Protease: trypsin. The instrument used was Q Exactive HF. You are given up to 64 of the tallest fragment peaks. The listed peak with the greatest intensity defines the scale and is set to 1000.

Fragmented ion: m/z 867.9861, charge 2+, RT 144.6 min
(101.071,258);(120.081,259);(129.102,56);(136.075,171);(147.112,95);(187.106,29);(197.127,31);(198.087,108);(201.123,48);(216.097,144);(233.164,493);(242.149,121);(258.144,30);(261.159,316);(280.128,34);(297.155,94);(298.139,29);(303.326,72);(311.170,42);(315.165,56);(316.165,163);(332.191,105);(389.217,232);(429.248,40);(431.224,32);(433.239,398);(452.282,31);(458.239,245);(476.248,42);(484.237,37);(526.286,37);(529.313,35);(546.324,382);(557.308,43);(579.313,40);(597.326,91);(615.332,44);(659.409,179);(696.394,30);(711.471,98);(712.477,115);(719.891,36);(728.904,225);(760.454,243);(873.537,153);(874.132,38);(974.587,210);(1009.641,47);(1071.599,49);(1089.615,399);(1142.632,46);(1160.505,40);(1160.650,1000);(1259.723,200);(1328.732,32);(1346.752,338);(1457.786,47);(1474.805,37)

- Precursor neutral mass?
  1733.958 Da. Working: subtract the proton mass 1.00728 from the m/z, then multiply by 2.

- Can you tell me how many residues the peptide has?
  Length: 16 residues.

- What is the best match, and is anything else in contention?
  FLQSVADTLTIITGQK (99%)

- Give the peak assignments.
  imm Q = 101.07; imm F = 120.08; y(1)-H2O = 129.10; y(1) = 147.11; int. SV = 187.11; int. QS-H2O = 198.09; int. QS = 216.10; a(2) = 233.16; int. LQ = 242.15; y(2)-NH3 = 258.14; b(2) = 261.16; y(3)-NH3 = 315.17; y(3) = 332.19; b(3) = 389.22; y(4) = 433.24; b(4)-H2O = 458.24; b(4) = 476.25; y(5) = 546.32; b(5)-H2O = 557.31; y(6) = 659.41; y(14)-H2O^2+ = 728.90; y(7) = 760.45; y(8) = 873.54; y(9) = 974.59; y(10)-H2O = 1071.60; y(10) = 1089.62; y(11)-H2O = 1142.63; y(11) = 1160.65; y(12) = 1259.72; y(13)-H2O = 1328.73; y(13) = 1346.75; y(14)-NH3 = 1457.79; y(14) = 1474.81

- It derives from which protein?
  Large ribosomal subunit protein uL5 (rplE, B9L6M1, Nautilia profundicola), residues 49 to 64.

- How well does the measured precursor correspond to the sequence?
  The m/z should be 867.9855 in theory, so the error is +0.7 ppm.

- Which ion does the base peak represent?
  m/z 1160.650, ion y(11), the last 11 residues (ADTLTIITGQK), charge 1+.

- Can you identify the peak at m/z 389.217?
  The ion at m/z 389.217 is b(3), corresponding to the first 3 residues (FLQ), charge 1+.